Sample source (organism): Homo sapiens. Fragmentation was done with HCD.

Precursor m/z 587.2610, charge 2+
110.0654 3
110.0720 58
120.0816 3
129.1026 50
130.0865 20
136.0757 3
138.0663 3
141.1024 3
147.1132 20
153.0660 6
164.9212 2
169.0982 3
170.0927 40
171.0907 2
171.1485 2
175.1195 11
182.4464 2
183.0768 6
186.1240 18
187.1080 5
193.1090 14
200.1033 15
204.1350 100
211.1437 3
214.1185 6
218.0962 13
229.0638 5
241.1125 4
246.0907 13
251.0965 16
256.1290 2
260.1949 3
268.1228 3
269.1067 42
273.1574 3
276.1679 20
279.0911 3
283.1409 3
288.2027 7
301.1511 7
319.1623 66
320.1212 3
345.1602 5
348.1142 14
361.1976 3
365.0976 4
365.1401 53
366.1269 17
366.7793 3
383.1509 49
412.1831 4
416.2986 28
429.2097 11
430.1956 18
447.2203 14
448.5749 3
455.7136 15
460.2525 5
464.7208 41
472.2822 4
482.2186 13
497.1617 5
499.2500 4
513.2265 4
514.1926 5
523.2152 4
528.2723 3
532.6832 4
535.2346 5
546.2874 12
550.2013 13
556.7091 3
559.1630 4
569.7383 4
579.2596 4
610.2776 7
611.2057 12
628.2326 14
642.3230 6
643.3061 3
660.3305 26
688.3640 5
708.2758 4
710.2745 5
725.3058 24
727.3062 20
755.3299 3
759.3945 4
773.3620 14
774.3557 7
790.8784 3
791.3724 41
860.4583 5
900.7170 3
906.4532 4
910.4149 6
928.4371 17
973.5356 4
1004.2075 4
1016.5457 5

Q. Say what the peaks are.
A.
- 147.1132: y_1 +K
- 204.1350: y_2 +G
- 319.1623: y_3 +N[+0.9840]
- 447.2203: y_4 +Q
- 546.2874: y_5 +V
- 660.3305: y_6 +N
- 791.3724: y_7 +M
- 928.4371: y_8 +H
- 464.7208: y_8++
- 246.0907: b_2 +NM
- 383.1509: b_3 +H
- 514.1926: b_4 +M
- 628.2326: b_5 +N
- 727.3062: b_6 +V
- 129.1026: y_1-H2O
- 130.0865: y_1-NH3
- 186.1240: y_2-H2O
- 187.1080: y_2-NH3
- 301.1511: y_3-H2O
- 429.2097: y_4-H2O
- 430.1956: y_4-NH3
- 643.3061: y_6-NH3
- 774.3557: y_7-NH3
- 229.0638: b_2-NH3
- 365.1401: b_3-H2O
- 366.1269: b_3-NH3
- 497.1617: b_4-NH3
- 611.2057: b_5-NH3
- 710.2745: b_6-NH3
- 218.0962: a_2
- 214.1185: int NV
- 241.1125: int MH-CO
- 269.1067: int MH
- 345.1602: int MNV
- 482.2186: int HMNV
- 110.0720: immonium H

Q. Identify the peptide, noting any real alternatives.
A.
1. NMHMNVQN[+0.9840]GK - 0.99

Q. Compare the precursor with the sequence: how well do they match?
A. Error in ppm: +0.7 (calculated m/z 587.2606).

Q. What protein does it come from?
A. Amyloid-beta precursor protein (APP, P05067), residues 42 to 51.